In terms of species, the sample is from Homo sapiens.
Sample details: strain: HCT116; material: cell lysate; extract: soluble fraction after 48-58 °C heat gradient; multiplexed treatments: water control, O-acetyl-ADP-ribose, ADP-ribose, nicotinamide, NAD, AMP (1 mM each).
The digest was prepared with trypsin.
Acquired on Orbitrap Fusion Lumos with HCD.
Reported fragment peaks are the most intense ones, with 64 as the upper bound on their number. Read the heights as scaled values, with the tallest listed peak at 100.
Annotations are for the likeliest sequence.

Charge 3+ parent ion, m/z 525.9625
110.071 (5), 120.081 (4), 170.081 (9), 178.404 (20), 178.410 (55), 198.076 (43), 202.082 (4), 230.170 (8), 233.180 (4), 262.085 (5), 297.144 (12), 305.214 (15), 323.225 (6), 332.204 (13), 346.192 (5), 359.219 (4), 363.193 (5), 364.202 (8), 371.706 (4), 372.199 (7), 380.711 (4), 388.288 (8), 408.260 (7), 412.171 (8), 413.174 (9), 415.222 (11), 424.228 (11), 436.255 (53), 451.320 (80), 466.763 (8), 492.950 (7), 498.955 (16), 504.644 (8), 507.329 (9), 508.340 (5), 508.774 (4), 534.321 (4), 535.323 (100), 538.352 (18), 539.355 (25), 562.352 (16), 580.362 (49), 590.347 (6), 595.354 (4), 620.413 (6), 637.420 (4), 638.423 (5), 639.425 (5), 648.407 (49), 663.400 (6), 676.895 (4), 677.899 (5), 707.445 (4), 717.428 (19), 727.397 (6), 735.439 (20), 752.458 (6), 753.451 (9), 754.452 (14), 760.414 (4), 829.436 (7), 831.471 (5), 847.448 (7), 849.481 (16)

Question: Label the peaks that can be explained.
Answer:
202.082,internal-SN
262.085,internal-NM[Oxidation]
305.214,cleaved tag
332.204,y3-64(2+)
364.202,y3(2+)
408.260,a1
436.255,b1
451.320,y1
507.329,a2
535.323,b2
562.352,y2-18
580.362,y2
620.413,a3
648.407,b3
663.400,y3-64
707.445,a4
717.428,b4-18
727.397,y3
735.439,b4
831.471,b5-18
849.481,b5

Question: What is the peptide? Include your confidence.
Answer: [TMTpro]-MVLSNM[Oxidation]EK[TMTpro]
Probability: 0.99